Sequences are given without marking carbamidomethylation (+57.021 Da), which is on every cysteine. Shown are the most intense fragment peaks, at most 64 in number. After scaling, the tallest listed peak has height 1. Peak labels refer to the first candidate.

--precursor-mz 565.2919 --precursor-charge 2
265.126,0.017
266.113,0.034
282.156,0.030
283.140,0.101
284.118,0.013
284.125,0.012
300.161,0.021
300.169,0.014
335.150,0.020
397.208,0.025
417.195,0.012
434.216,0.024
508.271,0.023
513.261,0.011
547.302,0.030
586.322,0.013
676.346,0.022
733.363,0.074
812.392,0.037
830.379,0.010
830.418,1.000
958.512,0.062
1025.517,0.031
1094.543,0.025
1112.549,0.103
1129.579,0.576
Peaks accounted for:
335.15,y2 +CR
434.22,y3 +V
547.30,y4 +I
676.35,y5 +E
733.36,y6 +G
830.42,y7 +P
958.51,y8 +K
508.27,y9++ +G
300.17,b3 +NGK
417.20,y3-NH3
282.16,b3-H2O
283.14,b3-NH3
1129.58,precursor
266.11,int PGE-H2O
284.13,int PGE
397.21,int PGEI
Top hit: NGKPGEIVCR [0.99]
Formula: C46H80N16O15S; Precursor mass error: -1.5 ppm; Explained intensity: 88%; Bond coverage: 8 of 9; From protein: TonB-dependent outer membrane receptor ChvT (chvT, A0A0H3CCA6); Residues: 551-560; Specificity: one end was not made by the enzyme; Residues whose order the peaks leave open: C9-R10

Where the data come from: Source species: Caulobacter vibrioides NA1000. Conditions of this sample: strain: NA1000; material: whole cells. Digestion protease: trypsin. The instrument used was timsTOF Pro.